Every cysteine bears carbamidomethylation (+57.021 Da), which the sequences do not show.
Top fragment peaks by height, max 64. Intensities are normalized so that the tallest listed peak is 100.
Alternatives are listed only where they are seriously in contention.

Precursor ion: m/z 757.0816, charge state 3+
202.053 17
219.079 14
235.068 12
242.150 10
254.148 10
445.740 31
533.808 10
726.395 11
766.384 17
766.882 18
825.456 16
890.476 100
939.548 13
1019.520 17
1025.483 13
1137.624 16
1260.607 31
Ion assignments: 890.48 y7 | 445.74 y7^2 | 1019.52 y8 | 726.40 b6 | 825.46 b7 | 533.81 b9^2 | 1137.62 b10 | 242.15 int(LQ)
Suggested sequence: LRAQQEVLQALEPQVDYLR, probability 0.90
Mods: none; Chemical formula: C100H165N29O31; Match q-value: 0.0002; From protein: Microtubule-actin cross-linking factor 1, isoforms 1/2/3/4/5 (MACF1, Q9UPN3); Protein's organism: Homo sapiens

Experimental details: Species listed for the study: Homo sapiens and Mus musculus. Sample details: material: fetal cortex; time: third trimester; extract: postsynaptic density fraction. Digestion was done with trypsin. MS2 spectra: HCD, acquired on Q Exactive.